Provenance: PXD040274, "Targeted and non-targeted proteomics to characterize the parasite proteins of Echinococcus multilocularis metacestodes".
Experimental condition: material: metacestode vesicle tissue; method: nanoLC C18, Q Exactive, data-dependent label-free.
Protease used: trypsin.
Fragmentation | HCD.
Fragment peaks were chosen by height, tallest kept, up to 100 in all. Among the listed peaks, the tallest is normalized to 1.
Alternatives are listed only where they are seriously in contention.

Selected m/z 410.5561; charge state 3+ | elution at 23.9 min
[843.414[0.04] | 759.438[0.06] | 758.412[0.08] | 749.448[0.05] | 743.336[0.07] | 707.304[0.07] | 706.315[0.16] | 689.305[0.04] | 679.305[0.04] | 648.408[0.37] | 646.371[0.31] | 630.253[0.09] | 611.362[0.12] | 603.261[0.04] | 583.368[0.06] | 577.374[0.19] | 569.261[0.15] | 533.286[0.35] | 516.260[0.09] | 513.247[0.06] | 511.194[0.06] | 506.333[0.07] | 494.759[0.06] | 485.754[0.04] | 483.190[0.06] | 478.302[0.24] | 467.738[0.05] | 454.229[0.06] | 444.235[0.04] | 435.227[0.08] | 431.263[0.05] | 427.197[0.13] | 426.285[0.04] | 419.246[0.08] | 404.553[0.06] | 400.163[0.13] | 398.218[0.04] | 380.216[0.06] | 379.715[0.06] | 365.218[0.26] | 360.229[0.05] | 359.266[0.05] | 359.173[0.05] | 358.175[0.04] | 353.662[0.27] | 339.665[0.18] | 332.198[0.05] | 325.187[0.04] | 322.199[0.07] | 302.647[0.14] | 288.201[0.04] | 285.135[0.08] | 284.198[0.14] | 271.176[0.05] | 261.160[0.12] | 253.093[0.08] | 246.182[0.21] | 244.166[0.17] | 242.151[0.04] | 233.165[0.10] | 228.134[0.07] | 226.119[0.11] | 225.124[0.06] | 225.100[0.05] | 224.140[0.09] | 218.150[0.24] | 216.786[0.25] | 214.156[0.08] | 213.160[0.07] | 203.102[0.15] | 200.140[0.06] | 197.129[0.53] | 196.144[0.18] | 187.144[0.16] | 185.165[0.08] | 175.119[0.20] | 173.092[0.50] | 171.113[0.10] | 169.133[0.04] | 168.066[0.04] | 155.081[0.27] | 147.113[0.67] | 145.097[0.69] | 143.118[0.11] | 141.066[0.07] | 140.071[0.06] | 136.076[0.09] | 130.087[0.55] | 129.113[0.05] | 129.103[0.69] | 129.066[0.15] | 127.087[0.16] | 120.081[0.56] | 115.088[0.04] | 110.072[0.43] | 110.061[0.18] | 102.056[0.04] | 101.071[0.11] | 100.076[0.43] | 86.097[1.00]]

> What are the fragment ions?
147.113,y1
246.182,y2
359.266,y3
506.333,y4
322.199,y5++
758.412,y6
379.715,y6++
444.235,y7++
494.759,y8++
242.151,b2
129.103,y1-H2O
130.087,y1-NH3
435.227,y7-H2O++
485.754,y8-H2O++
224.140,b2-H2O
225.124,b2-NH3
325.187,b3-H2O
454.229,b4-H2O
569.261,b5-H2O
706.315,b6-H2O
707.304,b6-NH3
353.662,b6-H2O++
427.197,b7-H2O++
101.071,a1
214.156,a2
404.553,precursor-H2O+++
360.229,int(FIV)
398.218,int(HFI)
400.163,int(DHF)
513.247,int(DHFI)
86.097,immonium L/I
102.056,immonium E
110.072,immonium H
120.081,immonium F

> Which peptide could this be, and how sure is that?
QLTEDHFIVK - 99%

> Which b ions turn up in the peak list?
b2.

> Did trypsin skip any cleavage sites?
No missed sites.